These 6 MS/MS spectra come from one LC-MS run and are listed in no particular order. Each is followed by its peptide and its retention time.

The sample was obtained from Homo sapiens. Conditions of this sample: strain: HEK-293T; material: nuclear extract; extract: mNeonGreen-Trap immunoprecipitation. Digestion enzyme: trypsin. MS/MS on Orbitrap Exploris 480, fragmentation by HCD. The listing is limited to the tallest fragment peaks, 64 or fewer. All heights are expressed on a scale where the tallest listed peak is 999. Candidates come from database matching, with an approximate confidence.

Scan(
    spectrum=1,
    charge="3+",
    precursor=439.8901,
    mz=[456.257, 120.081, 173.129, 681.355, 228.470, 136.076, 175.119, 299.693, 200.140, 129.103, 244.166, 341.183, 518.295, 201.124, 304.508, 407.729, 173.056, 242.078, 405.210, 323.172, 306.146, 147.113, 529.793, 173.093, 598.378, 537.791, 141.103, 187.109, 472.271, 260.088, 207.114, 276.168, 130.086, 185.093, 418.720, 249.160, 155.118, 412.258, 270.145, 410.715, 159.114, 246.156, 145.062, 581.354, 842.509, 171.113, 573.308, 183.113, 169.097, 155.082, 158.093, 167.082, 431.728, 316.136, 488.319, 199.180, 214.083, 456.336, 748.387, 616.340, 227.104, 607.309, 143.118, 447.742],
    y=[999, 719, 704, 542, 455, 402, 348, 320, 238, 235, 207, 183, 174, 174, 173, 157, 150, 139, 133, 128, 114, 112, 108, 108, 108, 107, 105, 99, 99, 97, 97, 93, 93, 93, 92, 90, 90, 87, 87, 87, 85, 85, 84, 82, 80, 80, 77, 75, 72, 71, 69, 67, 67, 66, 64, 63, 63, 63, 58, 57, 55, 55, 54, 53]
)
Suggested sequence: DGSFPSEPGLRR - very high, 99%
Assignments: 175.119 y1, 598.378 y5, 299.693 y5 2+, 407.729 y7 2+, 456.257 y8 2+, 529.793 y9 2+, 573.308 y10 2+, 173.056 b2, 260.088 b3, 158.093 y1-NH3, 581.354 y5-NH3, 447.742 y8-NH3 2+, 242.078 b3-H2O, 145.062 a2, 120.081 immonium F
Elution time: 40.2 minutes

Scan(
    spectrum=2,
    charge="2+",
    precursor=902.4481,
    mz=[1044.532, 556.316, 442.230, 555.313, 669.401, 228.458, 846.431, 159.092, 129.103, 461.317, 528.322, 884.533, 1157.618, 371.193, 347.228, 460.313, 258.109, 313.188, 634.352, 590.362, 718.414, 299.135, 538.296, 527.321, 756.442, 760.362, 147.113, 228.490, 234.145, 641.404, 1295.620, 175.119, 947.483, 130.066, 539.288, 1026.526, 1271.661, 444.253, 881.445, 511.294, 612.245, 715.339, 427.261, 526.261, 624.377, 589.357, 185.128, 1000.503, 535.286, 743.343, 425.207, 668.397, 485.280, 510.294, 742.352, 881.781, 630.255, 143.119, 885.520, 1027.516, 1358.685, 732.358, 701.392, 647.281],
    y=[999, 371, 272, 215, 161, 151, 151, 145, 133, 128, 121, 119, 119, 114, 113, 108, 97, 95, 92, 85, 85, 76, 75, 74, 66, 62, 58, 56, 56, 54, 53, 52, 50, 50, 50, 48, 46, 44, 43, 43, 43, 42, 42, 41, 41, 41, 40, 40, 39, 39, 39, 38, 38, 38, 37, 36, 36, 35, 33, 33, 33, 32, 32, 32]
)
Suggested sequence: FSGGPSNLPTPDVTTGTR - very high, 99%
Assignments: 175.119 y1, 535.286 y5, 634.352 y6, 846.431 y8, 947.483 y9, 1044.532 y10, 1157.618 y11, 1271.661 y12, 1358.685 y13, 647.281 b7, 760.362 b8, 732.358 y7-NH3, 1026.526 y10-H2O, 1027.516 y10-NH3, 630.255 b7-NH3, 742.352 b8-H2O, 743.343 b8-NH3, 299.135 int. PSN
Elution time: 55.6 minutes

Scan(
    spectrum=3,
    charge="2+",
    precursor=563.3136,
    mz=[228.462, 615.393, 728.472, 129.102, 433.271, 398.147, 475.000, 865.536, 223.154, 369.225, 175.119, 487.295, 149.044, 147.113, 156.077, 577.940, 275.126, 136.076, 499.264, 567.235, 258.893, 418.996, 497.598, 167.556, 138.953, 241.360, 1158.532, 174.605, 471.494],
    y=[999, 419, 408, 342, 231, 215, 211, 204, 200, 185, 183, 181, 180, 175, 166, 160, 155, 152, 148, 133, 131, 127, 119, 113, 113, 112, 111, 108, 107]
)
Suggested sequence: MEHLAQLRK - very high, 99%
Assignments: 147.113 y1, 615.393 y5, 728.472 y6, 865.536 y7, 433.271 y7 2+, 398.147 b3, 129.102 y1-H2O
Elution time: 22.8 minutes

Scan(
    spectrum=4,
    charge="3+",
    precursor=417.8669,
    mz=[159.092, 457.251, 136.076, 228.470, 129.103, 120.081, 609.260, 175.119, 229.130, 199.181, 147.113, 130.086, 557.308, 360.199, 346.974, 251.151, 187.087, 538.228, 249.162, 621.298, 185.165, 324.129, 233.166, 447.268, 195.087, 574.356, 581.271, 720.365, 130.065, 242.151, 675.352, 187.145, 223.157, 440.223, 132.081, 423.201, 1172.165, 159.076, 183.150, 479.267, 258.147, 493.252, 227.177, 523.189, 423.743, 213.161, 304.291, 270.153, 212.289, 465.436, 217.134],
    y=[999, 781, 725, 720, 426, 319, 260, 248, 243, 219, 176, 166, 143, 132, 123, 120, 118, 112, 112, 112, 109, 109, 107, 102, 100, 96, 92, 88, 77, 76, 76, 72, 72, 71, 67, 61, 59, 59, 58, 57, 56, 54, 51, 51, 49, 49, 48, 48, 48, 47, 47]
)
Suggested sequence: HGEVDAWPGQR - very high, 99%
Assignments: 175.119 y1, 360.199 y3, 457.251 y4, 229.130 y4 2+, 195.087 b2, 324.129 b3, 423.201 b4, 538.228 b5, 609.260 b6, 440.223 y4-NH3, 581.271 a6, 159.092 immonium W
Elution time: 33.4 minutes

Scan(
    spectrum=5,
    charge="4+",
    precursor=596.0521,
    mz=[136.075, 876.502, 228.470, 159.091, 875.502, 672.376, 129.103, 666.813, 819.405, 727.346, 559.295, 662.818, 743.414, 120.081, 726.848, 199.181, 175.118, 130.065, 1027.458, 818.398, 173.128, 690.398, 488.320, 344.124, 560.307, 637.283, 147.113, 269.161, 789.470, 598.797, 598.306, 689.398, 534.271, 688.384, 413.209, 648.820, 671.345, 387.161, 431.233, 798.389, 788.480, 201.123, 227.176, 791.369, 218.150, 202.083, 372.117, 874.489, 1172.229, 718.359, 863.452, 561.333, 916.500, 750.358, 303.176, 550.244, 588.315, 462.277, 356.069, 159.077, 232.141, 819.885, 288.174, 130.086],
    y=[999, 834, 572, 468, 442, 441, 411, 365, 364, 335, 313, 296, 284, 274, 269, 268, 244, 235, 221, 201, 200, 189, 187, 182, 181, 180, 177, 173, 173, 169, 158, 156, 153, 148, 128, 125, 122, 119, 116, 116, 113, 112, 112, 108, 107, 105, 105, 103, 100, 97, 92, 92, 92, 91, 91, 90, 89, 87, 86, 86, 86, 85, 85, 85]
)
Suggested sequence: QRFQQHLEQEQWALQQQR - very high, 99%
Assignments: 175.118 y1, 303.176 y2, 431.233 y3, 559.295 y4, 672.376 y5, 743.414 y6, 413.209 b6 2+, 534.271 b8 2+, 598.306 b9 2+, 662.818 b10 2+, 726.848 b11 2+, 819.885 b12 2+, 648.820 y10-H2O 2+, 120.081 immonium F, 159.091 immonium W, 727.346 b11 2+ 13C
Elution time: 43.9 minutes

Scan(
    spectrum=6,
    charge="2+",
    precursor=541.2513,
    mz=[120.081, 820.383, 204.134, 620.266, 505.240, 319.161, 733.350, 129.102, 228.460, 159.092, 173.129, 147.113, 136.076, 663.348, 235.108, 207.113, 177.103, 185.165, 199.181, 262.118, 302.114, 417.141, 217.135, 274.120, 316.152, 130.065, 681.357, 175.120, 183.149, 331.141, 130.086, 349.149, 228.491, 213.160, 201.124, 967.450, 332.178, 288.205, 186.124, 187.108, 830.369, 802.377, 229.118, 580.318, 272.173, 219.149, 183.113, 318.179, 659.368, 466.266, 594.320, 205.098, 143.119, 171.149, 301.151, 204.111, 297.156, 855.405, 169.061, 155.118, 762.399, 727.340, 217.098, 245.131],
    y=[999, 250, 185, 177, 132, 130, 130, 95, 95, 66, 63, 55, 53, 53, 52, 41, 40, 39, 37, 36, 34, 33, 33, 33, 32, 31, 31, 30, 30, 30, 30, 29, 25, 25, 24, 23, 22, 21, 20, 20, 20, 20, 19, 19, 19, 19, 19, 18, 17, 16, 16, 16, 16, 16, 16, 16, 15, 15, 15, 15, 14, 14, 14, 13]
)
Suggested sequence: GGFSLDWDGK - very high, 99%
Assignments: 147.113 y1, 204.134 y2, 319.161 y3, 505.240 y4, 620.266 y5, 733.350 y6, 820.383 y7, 967.450 y8, 262.118 b3, 349.149 b4, 129.102 y1-H2O, 130.086 y1-NH3, 186.124 y2-H2O, 187.108 y2-NH3, 301.151 y3-H2O, 802.377 y7-H2O, 331.141 b4-H2O, 173.129 int. SL-CO, 177.103 int. GF-CO, 183.113 int. SL-H2O, 201.124 int. SL, 205.098 int. GF, 207.113 int. FS-CO, 217.098 int. FS-H2O, 229.118 int. LD, 235.108 int. FS, 274.120 int. DW-CO, 302.114 int. DW, 316.152 int. SLD, 417.141 int. DWD, 120.081 immonium F, 159.092 immonium W
Elution time: 66.0 minutes